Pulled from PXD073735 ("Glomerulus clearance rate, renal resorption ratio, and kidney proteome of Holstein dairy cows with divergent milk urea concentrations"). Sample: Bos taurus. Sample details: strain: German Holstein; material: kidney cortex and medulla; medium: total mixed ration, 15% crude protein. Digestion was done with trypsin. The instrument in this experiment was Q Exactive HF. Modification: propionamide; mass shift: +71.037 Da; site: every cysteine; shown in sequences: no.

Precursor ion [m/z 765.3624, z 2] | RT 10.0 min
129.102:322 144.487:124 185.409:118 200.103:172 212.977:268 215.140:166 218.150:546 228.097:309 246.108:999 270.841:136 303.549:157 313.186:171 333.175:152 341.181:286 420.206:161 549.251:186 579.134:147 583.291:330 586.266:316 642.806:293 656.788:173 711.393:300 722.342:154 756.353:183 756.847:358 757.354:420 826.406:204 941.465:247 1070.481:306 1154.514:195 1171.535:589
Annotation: 218.150 y2 | 583.291 y5 | 711.393 y6 | 826.406 y7 | 1070.481 y9 | 1171.535 y10 | 586.266 y10^2 | 642.806 y11^2 | 246.108 b3 | 656.788 b12^2 | 129.102 y1-H2O | 1154.514 y10-NH3 | 228.097 b3-H2O | 341.181 b4-H2O | 756.353 precursor-H2O^2 | 756.847 precursor-NH3^2 | 215.140 int. TL | 757.354 precursor-NH3^2 13C
Putative IDs:
  SGTLTEDDKHNNAK (firm)
Modified residues: none
Chemical formula: C61H100N20O26
Calculated mass: 1528.7118 Da
Explained intensity: 74%
Bonds covered: 7 of 13
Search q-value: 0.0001
From protein: Plastin-3 (PLS3, A7E3Q8)
Residues: 574-587
Protein's organism: Bos taurus
Measured neutral mass: 1528.710 Da
Residues whose order the peaks leave open: S1-T3, E6-D7, H10-N12, A13-K14